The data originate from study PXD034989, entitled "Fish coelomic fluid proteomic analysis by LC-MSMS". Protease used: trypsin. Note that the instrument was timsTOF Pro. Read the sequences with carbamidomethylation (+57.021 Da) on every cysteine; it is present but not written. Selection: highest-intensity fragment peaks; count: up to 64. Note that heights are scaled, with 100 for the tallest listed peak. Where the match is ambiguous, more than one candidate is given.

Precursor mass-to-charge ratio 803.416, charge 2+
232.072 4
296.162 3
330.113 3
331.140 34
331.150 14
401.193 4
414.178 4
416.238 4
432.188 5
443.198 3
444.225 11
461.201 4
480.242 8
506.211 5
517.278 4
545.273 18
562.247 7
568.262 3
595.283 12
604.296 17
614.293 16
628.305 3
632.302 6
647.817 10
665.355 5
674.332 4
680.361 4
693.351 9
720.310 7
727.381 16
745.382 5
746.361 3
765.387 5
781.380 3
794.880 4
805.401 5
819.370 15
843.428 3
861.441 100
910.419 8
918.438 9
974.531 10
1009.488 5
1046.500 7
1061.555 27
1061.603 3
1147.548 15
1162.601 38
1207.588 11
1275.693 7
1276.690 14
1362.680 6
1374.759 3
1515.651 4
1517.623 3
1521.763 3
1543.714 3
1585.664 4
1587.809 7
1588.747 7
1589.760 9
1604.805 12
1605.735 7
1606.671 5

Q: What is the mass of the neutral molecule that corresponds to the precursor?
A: M = (m/z − 1.00728) × 2 = 1604.817 Da.

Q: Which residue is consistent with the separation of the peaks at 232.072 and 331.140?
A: Observed 99.068, residue mass 99.068, matched to valine (V).

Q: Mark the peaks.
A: 232.072: b2+, 331.140: b3+, 444.225: b4+, 480.242: y4+, 517.278: a5+, 545.273: b5+, 614.293: b6-H2O+, 632.302: b6+, 693.351: y7+, 727.381: b7-H2O+, 745.382: b7+, 843.428: y9-H2O+, 861.441: y9+, 974.531: y10+, 1061.555: y11+, 1162.601: y12+, 1275.693: y13+, 1374.759: y14+

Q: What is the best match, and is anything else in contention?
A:
1. CAVITSIPAGGVGEFK [0.99]
Looks chimeric with: DMTITQVVDVGNCR/2 at m/z 804.38, with 461.201: b4+, 506.211: y4+, 562.247: b5+, 819.370: y7+, 918.438: y8+, 1046.500: y9+, 1147.548: y10+